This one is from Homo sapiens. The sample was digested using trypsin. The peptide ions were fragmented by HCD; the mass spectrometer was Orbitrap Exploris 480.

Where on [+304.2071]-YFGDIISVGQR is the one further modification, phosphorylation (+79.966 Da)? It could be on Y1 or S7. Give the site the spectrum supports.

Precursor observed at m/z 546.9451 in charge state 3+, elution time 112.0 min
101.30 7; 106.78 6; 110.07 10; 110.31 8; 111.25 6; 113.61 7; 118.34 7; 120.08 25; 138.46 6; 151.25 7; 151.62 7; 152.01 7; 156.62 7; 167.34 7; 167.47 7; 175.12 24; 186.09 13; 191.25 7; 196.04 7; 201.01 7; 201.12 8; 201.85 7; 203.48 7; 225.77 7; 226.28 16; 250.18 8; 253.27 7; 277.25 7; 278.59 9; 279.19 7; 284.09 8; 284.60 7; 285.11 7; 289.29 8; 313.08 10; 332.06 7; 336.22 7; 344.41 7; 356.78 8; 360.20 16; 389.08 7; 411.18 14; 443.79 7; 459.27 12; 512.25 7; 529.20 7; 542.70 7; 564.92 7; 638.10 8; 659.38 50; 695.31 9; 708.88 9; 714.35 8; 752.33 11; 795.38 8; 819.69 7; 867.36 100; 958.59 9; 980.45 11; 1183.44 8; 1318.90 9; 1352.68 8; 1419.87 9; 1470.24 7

The answer is Y1, corresponding to [+304.2071]-Y[+79.9663]FGDIISVGQR. For y6 at 659.38, b4 at 867.36 and b5 at 980.45, Y1 gives a match and placement on S7 gives none.

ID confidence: confident
Assignments: [(120.08, "imm F"), (175.12, "y1"), (360.20, "y3"), (459.27, "y4"), (659.38, "y6"), (695.31, "b2"), (752.33, "b3"), (867.36, "b4"), (980.45, "b5")]